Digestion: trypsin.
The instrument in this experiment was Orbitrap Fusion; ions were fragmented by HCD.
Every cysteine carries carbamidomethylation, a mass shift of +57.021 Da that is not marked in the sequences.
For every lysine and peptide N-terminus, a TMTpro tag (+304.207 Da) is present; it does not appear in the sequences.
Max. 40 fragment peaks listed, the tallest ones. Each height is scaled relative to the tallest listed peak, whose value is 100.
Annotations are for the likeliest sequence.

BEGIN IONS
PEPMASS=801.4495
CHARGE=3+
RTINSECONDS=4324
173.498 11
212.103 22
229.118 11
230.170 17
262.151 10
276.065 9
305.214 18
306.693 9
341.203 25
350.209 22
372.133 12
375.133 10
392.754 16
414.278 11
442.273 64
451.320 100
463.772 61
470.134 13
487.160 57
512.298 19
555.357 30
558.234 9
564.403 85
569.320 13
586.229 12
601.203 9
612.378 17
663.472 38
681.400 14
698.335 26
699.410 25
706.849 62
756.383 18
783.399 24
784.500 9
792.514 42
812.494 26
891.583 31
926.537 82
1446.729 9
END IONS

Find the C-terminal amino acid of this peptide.
Lysine, K.

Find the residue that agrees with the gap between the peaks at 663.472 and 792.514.
Gap: 129.042 | Match: glutamate (E) | Residue mass: 129.043

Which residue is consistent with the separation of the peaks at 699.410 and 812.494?
Gap: 113.084 | Match: leucine or isoleucine (L/I) | Residue mass: 113.084

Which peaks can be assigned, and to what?
451.320 y1+ +K, 564.403 y2+ +I, 663.472 y3+ +V, 792.514 y4+ +E, 891.583 y5+ +V, 442.273 b1+ +H, 555.357 b2+ +I, 612.378 b3+ +G, 306.693 b3++, 699.410 b4+ +S, 350.209 b4++, 812.494 b5+ +I, 926.537 b6+ +N, 463.772 b6++, 512.298 b7++ +P, 569.320 b8++ +N, 706.849 b10++ +CD, 756.383 b11++ +V, 681.400 b4-H2O+, 341.203 b4-H2O++, 698.335 b10-NH3++, 414.278 a1+, 784.500 a5+, 212.103 internal NP, 229.118 internal VE, 276.065 internal CD, 372.133 internal PNC, 375.133 internal CDV, 487.160 internal PNCD, 586.229 internal PNCDV, 305.214 intact tag

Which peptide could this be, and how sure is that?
{"HIGSINPNCDVVEVIK": "99%"}